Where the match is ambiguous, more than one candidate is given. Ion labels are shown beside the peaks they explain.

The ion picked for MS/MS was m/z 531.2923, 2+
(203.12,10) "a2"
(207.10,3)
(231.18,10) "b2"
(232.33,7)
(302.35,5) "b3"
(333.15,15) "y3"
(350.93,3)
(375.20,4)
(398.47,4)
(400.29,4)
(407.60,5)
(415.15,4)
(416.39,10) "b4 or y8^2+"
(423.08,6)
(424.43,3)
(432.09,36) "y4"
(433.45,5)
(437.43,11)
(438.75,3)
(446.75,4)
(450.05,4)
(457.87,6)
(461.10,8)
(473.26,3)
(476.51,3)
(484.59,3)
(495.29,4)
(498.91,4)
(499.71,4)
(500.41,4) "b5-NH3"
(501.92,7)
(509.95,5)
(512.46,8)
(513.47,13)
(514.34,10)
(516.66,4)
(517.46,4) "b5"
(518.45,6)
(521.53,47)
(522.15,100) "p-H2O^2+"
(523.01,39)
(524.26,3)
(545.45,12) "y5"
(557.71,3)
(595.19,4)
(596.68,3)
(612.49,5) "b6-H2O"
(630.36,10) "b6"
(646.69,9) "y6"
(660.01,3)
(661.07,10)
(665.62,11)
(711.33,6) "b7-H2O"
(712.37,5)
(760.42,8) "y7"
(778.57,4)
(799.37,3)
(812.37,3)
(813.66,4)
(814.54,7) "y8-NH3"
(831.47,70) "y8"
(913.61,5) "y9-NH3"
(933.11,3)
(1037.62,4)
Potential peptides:
1. MVANTIVTGR	0.99
Mods: none | Precursor mass error: +0.1 ppm | Cleavages seen: 6 of 9 | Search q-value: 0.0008 | Order not fixed by the main ion series: M1-V2, T8-R10

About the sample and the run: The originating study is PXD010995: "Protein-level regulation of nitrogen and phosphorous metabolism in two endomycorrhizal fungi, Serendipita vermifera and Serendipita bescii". Organism: Serendipita vermifera MAFF 305830. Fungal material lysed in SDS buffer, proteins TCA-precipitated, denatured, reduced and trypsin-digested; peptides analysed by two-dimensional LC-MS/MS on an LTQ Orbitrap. Conditions of this sample: method: 2D LC-MS/MS, LTQ Orbitrap. Proteolysis: trypsin. MS2 resolution: low (0.5 m/z tolerance).